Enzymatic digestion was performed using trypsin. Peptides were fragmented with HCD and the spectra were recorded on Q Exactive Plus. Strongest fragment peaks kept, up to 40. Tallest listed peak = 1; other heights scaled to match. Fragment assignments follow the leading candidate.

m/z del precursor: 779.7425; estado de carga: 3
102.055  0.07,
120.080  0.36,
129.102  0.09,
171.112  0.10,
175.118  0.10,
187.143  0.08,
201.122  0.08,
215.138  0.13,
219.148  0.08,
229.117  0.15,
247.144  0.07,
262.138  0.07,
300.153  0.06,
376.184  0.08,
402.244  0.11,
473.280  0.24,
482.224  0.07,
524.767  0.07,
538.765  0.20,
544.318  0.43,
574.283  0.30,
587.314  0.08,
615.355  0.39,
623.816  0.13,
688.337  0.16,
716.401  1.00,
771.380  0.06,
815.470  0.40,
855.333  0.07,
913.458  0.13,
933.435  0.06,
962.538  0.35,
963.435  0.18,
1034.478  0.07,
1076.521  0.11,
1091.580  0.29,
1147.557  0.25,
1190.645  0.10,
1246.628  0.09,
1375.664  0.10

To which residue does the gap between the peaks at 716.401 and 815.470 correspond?
They sit 99.069 apart, and that matches valine (V) (residue mass 99.068).

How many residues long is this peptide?
Residues: 21.

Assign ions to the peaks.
{"immonium E": 102.055, "immonium F": 120.080, "int(AV)": 171.112, "y1": 175.118, "a2": 187.143, "int(VT)": 201.122, "b2": 215.138, "int(FV-CO)": 219.148, "int(VE)": 229.117, "int(FV)": 247.144, "int(AVE)": 300.153, "int(VEF)": 376.184, "y3": 402.244, "y4": 473.280, "b8^2": 482.224, "b9^2": 538.765, "y5": 544.318, "b10^2": 574.283, "b5-H2O": 587.314, "y6": 615.355, "b11^2": 623.816, "b12^2": 688.337, "y7": 716.401, "y8": 815.470, "y9": 962.538, "b8": 963.435, "b9": 1076.521, "y10": 1091.580, "b10": 1147.557, "y11": 1190.645, "b11": 1246.628, "b12": 1375.664}

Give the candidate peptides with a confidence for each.
LTFDKDDQLAVEFVTAAANLR
Chance of being right: 99%
Alternatives: none in contention

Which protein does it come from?
SUMO-activating enzyme subunit (AXG93_3384s1190, A0A176WH66), residues 340 to 360.

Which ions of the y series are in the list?
y1, y3, y4, y5, y6, y7, y8, y9, y10 and y11.